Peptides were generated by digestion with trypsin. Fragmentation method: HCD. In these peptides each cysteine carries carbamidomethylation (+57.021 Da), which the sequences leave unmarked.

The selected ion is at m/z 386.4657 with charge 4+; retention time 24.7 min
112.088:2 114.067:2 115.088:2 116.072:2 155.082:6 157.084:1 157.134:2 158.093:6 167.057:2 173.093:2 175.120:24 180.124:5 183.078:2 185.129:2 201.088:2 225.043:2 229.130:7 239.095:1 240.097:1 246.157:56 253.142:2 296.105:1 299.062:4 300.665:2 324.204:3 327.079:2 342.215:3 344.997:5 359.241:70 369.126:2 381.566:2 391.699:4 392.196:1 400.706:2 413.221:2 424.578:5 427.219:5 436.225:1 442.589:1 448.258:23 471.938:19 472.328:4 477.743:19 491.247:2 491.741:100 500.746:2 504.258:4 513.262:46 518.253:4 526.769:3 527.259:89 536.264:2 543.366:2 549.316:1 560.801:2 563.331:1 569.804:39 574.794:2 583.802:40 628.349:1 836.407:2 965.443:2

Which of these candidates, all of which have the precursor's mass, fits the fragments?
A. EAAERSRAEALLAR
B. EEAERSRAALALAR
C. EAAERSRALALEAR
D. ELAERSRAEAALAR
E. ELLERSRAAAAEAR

It's A: EAAERSRAEALLAR. How many b and y ions match? 15 for A, 7 for B, 9 for C, 5 for D and 4 for E.

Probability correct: 99%
Annotated peaks: 491.74 (b9-H2O^2+); 527.26 (b10-H2O^2+); 359.24 (y3); 246.16 (y2); 583.80 (b11-H2O^2+); 175.12 (y1); 448.26 (y12^3+); 471.94 (y13^3+); 229.13 (y2-NH3); 158.09 (y1-NH3); 180.12 (y3^2+); 424.58 (y11^3+); 427.22 (b8-H2O^2+); 472.33 (y4); 391.70 (b7-H2O^2+); 342.22 (y3-NH3); 381.57 (y10^3+); 157.13 (int. AL-CO); 500.75 (b9^2+); 400.71 (b7^2+); 173.09 (a2); 183.08 (b2-H2O); 185.13 (int. AL); 536.26 (b10^2+); 543.37 (y5); 201.09 (b2); 112.09 (imm(R-NH3)); 392.20 (b7-NH3^2+); 436.23 (b8^2+); 563.33 (y10-NH3^2+)